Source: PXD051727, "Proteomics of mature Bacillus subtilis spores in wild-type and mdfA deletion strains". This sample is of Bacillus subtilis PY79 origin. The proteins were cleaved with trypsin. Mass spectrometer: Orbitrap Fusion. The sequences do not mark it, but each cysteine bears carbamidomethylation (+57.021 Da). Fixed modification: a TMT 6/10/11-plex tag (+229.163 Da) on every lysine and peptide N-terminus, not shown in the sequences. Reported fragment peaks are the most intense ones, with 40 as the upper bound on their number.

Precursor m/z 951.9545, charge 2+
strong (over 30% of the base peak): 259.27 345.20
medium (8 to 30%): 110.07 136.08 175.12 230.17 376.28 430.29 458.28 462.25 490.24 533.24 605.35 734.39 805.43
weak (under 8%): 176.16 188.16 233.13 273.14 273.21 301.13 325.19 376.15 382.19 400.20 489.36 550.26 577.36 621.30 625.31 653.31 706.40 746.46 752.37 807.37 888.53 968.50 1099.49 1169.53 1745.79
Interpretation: DIFEAYQGEAPYDR [near certain]
Mods: only the fixed ones; Formula: C83[13C]4H124N19[15N]O28; Explained intensity: 43%; Source protein: Uncharacterized aminotransferase YhxA (yhxA, P33189); Precursor neutral mass: 1901.894 Da; Residues whose order the peaks leave open: G8-E9, P11-D13
Explained peaks:
  136.08 imm. Y
  175.12 y1
  230.17 tag ion
  345.20 b1
  376.15 int(PYD)
  430.29 a2
  458.28 b2
  533.24 y4-NH3
  550.26 y4
  577.36 a3
  605.35 b3
  621.30 y5
  706.40 a4
  734.39 b4
  805.43 b5
  807.37 y7
  968.50 b6
  1169.53 y10